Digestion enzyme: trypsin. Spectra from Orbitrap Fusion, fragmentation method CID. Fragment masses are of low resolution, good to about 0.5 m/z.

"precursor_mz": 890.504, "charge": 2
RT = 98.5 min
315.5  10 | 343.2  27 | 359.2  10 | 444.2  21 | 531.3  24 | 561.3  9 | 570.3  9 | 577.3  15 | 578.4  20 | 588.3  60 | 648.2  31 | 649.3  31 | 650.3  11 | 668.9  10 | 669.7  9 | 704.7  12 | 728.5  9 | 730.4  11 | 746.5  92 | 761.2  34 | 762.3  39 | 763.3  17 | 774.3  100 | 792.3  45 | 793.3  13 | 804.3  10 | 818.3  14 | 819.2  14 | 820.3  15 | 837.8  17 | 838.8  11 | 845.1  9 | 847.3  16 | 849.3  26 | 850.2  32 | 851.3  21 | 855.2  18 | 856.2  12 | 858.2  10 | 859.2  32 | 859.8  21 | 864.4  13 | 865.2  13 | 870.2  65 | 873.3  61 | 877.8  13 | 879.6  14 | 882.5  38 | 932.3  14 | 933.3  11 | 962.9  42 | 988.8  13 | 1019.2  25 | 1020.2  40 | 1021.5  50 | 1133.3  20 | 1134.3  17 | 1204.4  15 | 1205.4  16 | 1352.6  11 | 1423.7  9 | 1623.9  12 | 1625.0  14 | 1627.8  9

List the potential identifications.
[+229.1629]-EAFAIGLGGGSASGK[+229.1629]
Match probability: 99%

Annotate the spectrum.
792.3 -> y7, 761.2 -> b5, 648.2 -> b4, 849.3 -> y8, 577.3 -> b3, 818.3 -> b6, 793.3 -> y7 isotope, 359.2 -> b1 or y1-17

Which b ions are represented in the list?
b3, b4, b5 and b6.

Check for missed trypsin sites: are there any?
Zero.